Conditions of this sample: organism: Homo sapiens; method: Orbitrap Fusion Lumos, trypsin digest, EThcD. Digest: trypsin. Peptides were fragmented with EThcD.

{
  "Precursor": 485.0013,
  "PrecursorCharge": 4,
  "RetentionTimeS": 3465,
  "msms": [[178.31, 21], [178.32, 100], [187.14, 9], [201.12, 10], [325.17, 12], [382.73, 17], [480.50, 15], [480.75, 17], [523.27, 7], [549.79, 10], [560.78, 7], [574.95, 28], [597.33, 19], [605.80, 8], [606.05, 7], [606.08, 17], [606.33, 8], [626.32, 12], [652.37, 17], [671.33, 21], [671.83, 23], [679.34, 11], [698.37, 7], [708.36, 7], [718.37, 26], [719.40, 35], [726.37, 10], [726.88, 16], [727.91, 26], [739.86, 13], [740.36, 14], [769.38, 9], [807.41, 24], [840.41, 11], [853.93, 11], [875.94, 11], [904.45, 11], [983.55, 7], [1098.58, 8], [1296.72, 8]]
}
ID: TIDIHTATIDAVM[+15.9949]TPHGK
P(correct): 99%
Alternative assignments: none
Elemental formula: C83H137N23O28S; Explained intensity: 44%
Annotated peaks: 187.14 a2, 325.17 z3, 480.50 p-H2O^4, 480.75 p-NH3^4, 523.27 z5, 549.79 c10^2, 574.95 y16^3, 597.33 c5, 671.33 z13^2, 671.83 z13^2 13C, 679.34 y13^2, 708.36 c13^2, 739.86 z14^2, 740.36 z14^2 13C, 769.38 z7, 807.41 c15^2, 840.41 z8, 875.94 c16^2, 904.45 c17^2, 983.55 c9, 1098.58 c10